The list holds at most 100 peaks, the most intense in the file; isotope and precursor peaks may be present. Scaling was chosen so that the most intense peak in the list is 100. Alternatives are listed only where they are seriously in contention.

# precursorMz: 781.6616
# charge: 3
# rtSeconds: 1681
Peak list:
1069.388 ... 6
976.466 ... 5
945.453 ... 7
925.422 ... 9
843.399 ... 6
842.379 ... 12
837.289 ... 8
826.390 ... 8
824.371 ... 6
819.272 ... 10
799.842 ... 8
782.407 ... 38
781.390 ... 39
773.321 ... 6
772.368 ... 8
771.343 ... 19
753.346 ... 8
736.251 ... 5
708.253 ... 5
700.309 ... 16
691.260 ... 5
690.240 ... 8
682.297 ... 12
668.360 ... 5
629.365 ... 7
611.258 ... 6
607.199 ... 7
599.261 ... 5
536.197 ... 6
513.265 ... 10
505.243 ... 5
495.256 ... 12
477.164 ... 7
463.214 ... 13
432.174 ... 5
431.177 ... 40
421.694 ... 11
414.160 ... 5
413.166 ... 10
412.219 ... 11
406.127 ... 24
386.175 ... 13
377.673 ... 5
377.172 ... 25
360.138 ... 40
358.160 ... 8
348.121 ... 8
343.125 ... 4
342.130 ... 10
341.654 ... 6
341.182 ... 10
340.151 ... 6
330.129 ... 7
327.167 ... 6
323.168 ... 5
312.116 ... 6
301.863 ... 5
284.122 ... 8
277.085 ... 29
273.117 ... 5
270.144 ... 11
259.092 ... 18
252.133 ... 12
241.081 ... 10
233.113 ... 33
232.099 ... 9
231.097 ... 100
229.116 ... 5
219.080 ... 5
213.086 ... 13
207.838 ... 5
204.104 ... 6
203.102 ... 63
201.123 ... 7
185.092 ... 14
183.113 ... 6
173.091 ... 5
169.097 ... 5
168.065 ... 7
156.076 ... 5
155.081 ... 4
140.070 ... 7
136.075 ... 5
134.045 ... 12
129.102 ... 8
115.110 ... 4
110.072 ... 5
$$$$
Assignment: TEEAPATAATTTETGDSAM[Oxidation]EEVD
Conf.: good
Molecular formula: C92H147N23O46S
Error: +1.6 ppm
Cleavages seen: 10 of 22
What each peak is:
mz,ion
134.045,y1
155.081,int AT-H2O
169.097,int AP
173.091,int AT
201.123,int EV-CO
203.102,a2
204.104,a2+i
213.086,b2-H2O
219.080,int AM[Oxidation]
229.116,int EV
231.097,b2
232.099,b2+i
233.113,y2
241.081,int EE-H2O
252.133,int PAT-H2O
259.092,int EE
270.144,int PAT
277.085,int M[Oxidation]E
312.116,int EEA-H2O
330.129,int EEA
341.182,int APAT
342.130,b3-H2O
348.121,int AM[Oxidation]E
358.160,int EEV
360.138,b3
406.127,int M[Oxidation]EE
412.219,int PATAA
413.166,b4-H2O
431.177,b4
477.164,int AM[Oxidation]EE
513.265,int PATAAT
599.261,b6
682.297,b7-H2O
691.260,y6-H2O
700.309,b7
753.346,b8-H2O
771.343,b8
824.371,b9-H2O
842.379,b9
925.422,b10-H2O
1069.388,y10

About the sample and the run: The protease here was trypsin. The instrument was Q Exactive, and the fragmentation method was HCD.